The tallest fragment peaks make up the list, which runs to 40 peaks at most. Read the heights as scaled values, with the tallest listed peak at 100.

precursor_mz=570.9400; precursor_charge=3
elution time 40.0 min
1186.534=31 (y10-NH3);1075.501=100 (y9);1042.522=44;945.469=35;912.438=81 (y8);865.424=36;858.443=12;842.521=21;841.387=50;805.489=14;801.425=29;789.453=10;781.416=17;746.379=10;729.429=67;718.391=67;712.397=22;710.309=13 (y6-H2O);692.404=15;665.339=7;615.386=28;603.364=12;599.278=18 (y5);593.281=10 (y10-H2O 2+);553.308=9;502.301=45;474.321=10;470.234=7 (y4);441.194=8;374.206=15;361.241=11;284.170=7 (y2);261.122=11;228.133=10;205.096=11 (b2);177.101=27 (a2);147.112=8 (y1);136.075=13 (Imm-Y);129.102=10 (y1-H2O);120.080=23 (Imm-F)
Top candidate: GFGFVQYALEEDAHK
Posterior probability: 0.99
Modifications: none
Chemical formula: C79H111N19O24
Monoisotopic mass: 1709.8049 Da
Error: -3.9 ppm
Intensity explained: 37%
Residues whose order the peaks leave open: G1-F2, G3-Q6, A8-E10, D12-A13

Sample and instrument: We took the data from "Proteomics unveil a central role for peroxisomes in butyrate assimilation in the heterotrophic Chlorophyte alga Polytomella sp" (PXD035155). The specimen is from Polytomella sp. SAG 198.80. Enzymatic digestion was performed using trypsin. Spectrometer: Q Exactive HF.